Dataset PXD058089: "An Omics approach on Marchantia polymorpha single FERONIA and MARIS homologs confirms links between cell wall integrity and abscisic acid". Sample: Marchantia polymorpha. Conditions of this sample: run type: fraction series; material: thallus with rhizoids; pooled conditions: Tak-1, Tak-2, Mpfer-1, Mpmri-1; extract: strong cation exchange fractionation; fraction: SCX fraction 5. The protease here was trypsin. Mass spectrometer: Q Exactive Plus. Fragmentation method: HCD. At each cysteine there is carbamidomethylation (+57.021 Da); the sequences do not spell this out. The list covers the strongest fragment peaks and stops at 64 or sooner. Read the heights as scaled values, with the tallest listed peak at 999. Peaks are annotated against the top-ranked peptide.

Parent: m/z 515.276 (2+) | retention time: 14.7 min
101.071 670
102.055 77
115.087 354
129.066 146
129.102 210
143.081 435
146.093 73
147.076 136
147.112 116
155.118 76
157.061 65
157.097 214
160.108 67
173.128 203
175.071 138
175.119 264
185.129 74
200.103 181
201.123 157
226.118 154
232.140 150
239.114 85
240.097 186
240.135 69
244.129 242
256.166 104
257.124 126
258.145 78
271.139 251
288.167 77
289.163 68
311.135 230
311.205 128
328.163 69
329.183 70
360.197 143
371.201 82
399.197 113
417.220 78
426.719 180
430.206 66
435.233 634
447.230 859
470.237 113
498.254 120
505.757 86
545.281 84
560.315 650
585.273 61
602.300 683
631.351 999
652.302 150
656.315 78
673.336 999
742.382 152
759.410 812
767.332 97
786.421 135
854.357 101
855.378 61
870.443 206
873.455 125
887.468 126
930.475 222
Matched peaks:
175.12 y1
232.14 y2
360.20 y3
447.23 y4
560.32 y5
631.35 y6
759.41 y7
887.47 y8
143.08 b2
271.14 b3
399.20 b4
470.24 b5
430.21 y4-NH3
742.38 y7-NH3
371.20 y7-H2O++
870.44 y8-NH3
435.23 y8-H2O++
115.09 a2
173.13 int(LS-CO)
185.13 int(AL)
200.10 int(AQ)
201.12 int(LS)
257.12 int(QQ)
328.16 int(AQQ)
329.18 int(LSQ)
101.07 imm. Q
Top candidate: AAQQALSQGR 0.99
Modifications: none
Explained intensity: 57%
Bonds covered: 8 of 9
Precursor neutral mass: 1028.537 Da